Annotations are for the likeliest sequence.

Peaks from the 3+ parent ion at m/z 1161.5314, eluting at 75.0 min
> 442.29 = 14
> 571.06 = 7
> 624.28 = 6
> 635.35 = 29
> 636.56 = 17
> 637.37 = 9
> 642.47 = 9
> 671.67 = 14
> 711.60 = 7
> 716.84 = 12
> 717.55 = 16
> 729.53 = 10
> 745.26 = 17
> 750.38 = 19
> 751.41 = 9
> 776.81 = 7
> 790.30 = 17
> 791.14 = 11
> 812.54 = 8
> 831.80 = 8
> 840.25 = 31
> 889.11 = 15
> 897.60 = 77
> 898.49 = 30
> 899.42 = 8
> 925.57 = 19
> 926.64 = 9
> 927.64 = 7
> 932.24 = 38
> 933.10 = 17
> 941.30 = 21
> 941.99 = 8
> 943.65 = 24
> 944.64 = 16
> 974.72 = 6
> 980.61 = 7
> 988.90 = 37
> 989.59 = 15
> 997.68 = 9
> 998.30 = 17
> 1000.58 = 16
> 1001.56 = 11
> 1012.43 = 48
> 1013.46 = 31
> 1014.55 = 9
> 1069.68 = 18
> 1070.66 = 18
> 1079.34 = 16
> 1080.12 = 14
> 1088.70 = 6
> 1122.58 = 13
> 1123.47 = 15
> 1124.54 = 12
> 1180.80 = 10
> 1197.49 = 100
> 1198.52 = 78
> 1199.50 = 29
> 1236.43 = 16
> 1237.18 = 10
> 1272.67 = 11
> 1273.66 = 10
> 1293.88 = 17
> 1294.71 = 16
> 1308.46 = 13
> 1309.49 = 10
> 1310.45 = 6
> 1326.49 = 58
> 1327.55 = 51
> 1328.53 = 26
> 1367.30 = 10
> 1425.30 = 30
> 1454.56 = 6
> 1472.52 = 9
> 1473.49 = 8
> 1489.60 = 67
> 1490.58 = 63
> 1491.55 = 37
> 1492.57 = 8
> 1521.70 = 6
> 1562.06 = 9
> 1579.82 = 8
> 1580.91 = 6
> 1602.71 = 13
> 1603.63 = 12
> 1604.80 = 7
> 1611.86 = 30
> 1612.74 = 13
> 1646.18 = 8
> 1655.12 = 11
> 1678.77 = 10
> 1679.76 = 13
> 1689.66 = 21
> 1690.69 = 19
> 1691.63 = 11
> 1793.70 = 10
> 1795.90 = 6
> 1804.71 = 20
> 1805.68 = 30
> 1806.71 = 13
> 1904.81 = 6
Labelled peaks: b1 (442.29), b3-H2O (624.28), y5 (635.35), b3 (642.47), b11^2 (716.84), b4 (729.53), y12^2 (745.26), y6 (750.38), y6 iso1 (751.41), b12^2 (790.30), b5-H2O (812.54), b13^2 (840.25), b14^2 (897.60), b6-H2O (925.57), b6-H2O iso1 (926.64), b15-H2O^2 (932.24), b15^2 (941.30), b6 or y16-H2O^2 (943.65), b16^2 (997.68), b7 (1000.58), b7 iso1 (1001.56), y8 (1012.43), y8 iso1 (1013.46), b17^2 (1079.34), y9-NH3 (1123.47), y9-NH3 iso1 (1124.54), y10 (1197.49), b20^2 (1236.43), b10 (1272.67), b10 iso1 (1273.66), b21^2 (1293.88), y11 (1326.49), y11 iso1 (1327.55), b22^2 (1367.30), y12-NH3 (1472.52), y12-NH3 iso1 (1473.49), y12 (1489.60), y12 iso1 (1490.58), b12 (1579.82), b12 iso1 (1580.91), y13 (1602.71), y13 iso1 (1603.63), b13 (1678.77), b13 iso1 (1679.76), y14 (1689.66), y14 iso1 (1690.69), y15 (1804.71)
Assignment: [iTRAQ8plex]-HSLSTLGSANC[Carbamidomethyl]FVDSLYEGQDFDC[Carbamidomethyl]NVSR
Confidence: 99%
PTMs: an iTRAQ 8-plex tag on the N-terminus, carbamidomethylation on C11 and carbamidomethylation on C24 | Formula: C140[13C]7H224N41[15N]O52S2 | Monoisotopic mass: 3481.5821 Da | Intensity explained: 57% | Backbone bonds with an ion: 17 of 27 | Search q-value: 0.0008

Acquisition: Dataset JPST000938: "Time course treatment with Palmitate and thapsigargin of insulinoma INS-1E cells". The sample was prepared from Rattus rattus. The sample: material: INS-1E insulinoma cells; strain: INS-1E. The digesting enzyme was trypsin. The peptide ions were fragmented by CID; the mass spectrometer was LTQ Orbitrap Velos. Fragment m/z values are accurate only to about 0.5.